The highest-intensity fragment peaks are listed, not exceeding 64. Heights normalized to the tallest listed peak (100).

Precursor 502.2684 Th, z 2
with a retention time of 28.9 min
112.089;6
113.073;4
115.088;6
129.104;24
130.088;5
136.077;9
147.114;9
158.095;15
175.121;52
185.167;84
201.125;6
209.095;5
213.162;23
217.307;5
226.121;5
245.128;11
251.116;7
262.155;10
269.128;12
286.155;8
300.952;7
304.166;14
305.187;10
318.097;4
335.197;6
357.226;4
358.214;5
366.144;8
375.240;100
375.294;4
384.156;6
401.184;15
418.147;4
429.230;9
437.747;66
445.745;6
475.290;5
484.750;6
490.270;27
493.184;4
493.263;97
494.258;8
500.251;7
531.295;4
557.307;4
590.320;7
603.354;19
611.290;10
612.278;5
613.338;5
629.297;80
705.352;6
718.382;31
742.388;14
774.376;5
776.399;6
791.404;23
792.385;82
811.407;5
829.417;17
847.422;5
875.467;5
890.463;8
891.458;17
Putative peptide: ERDIDLSR
Chance of being right: 99%
Modified residues: none | Molecular formula: C40H70N14O16 | Mass error: +12.8 ppm | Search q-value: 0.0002 | From protein: ATP synthase epsilon chain (atpC, A0AAW9JPK5) | Protein's organism: Carnobacterium maltaromaticum
Fragment ions: 175.12 y1, 262.16 y2, 375.24 y3, 490.27 y4, 603.35 y5, 718.38 y6, 437.75 y7++, 286.16 b2, 401.18 b3, 629.30 b5, 742.39 b6, 829.42 b7, 158.10 y1-NH3, 245.13 y2-NH3, 357.23 y3-H2O, 358.21 y3-NH3, 429.23 y7-NH3++, 269.13 b2-NH3, 384.16 b3-NH3, 611.29 b5-H2O, 811.41 b7-H2O, 493.26 prec-H2O++, 201.13 internal-LS, 500.25 internal-RDID, 112.09 imm. R-NH3
Probably mixed in: IVSDDVAGTK (2+, m/z 502.77): 147.11 y1, 213.16 b2, 305.19 y3, 590.32 y6, 705.35 y7, 792.39 y8, 891.46 y9

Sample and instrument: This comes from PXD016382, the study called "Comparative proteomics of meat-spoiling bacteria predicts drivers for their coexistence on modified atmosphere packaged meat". Experimental condition: material: bacterial cells; medium: meat simulation medium; time: exponential growth phase. Protease for the digest: trypsin. Instrument: Q Exactive HF-X (fragmentation by HCD).